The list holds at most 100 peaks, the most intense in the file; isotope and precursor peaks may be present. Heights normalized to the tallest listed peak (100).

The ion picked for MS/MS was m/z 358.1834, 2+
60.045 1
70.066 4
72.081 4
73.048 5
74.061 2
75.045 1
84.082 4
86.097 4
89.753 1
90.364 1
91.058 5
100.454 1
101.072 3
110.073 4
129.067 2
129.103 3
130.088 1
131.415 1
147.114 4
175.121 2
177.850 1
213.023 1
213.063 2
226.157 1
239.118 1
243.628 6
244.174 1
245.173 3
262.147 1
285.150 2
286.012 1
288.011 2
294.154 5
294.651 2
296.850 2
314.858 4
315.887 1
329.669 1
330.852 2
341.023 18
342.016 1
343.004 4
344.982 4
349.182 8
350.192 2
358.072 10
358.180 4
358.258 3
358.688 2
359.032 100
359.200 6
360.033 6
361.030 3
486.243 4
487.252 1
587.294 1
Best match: GATHSSR
Probability: 99%
Alternative assignments: nothing close
Mods: none | Formula: C27H46N12O11 | Intensity explained: 18% | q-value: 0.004 | Precursor neutral mass: 714.352 Da | Specificity: one end was not made by the enzyme | Residues the ladder does not order: none
Assignments:
60.045 → immonium S
74.061 → immonium T
101.072 → a2
110.073 → immonium H
129.067 → b2
175.121 → y1
243.628 → y4++
262.147 → y2
285.150 → y5-H2O++
294.154 → y5++
329.669 → y6++
349.182 → y3
358.180 → precursor++
486.243 → y4
587.294 → y5

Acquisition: Sample species: Homo sapiens. The peptides come from proteins digested with trypsin. Tandem mass spectra were obtained on Q Exactive by means of HCD fragmentation.